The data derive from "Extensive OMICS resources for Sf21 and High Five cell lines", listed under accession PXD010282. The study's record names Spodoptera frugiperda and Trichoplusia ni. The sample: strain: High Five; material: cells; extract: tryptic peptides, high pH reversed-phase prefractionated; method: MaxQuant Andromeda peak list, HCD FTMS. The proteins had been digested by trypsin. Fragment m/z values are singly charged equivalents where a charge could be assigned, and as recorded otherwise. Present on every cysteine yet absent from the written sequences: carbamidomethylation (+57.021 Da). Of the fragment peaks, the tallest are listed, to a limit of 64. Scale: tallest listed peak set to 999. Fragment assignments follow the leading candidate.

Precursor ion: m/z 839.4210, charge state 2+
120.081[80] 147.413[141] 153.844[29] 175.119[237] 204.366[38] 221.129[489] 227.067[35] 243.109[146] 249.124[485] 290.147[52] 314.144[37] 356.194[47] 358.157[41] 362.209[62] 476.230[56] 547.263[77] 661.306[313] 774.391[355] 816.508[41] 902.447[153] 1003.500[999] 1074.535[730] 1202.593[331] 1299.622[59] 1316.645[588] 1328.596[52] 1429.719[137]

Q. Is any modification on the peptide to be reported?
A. No.

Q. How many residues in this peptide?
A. Peptide length = 14 residues.

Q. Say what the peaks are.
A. immonium F at 120.081; y1 at 175.119; a2 at 221.129; internal NQ at 243.109; b2 at 249.124; y2 at 290.147; internal INQ at 356.194; b3 at 362.209; y3 at 476.230; y4 at 547.263; y5 at 661.306; y6 at 774.391; y7 at 902.447; y8 at 1003.500; y9 at 1074.535; y11-NH3 at 1299.622; y11 at 1316.645; y12 at 1429.719

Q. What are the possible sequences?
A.
1. TFINQATQINAWDR: 0.99

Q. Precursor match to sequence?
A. Theoretical m/z 839.4208; mass error +0.2 ppm.

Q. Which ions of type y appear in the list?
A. y1, y2, y3, y4, y5, y6, y7, y8, y9, y11 and y12.